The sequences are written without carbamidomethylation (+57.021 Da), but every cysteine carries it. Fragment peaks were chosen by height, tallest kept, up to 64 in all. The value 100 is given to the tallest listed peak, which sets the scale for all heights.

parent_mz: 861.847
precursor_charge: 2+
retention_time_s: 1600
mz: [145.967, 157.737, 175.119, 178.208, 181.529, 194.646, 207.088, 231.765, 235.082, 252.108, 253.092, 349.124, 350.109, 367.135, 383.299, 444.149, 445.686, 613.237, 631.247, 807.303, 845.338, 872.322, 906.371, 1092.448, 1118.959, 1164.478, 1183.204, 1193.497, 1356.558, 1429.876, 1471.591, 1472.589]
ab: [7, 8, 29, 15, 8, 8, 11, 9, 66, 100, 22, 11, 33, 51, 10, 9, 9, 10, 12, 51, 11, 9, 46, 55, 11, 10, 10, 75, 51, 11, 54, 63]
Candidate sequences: {"NHDYTWVNCNEDR": "secure"}
Modified residues: only the fixed ones
Calculated mass: 1721.6852 Da
Source protein: NodB homology domain-containing protein (Fjoh_0297, A5FN85)
Residues: 56-68
Species: Flavobacterium johnsoniae
Ions assigned:
mz,ion
175.119,y1
235.082,b2-NH3
252.108,b2
253.092,HD internal
349.124,b3-H2O
350.109,b3-NH3
367.135,b3
613.237,b5-H2O
631.247,b5
807.303,y6
906.371,y7
1092.448,y8
1193.497,y9
1356.558,y10
1471.591,y11
1472.589,y11 isotope

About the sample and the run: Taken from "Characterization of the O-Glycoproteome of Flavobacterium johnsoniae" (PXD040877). organism=Flavobacterium johnsoniae UW101. Conditions of this sample: strain: UW101; extract: SDS-PAGE gel bands, trypsin digest. Digestion of the proteins employed trypsin. Instrument of acquisition: Orbitrap Fusion Lumos.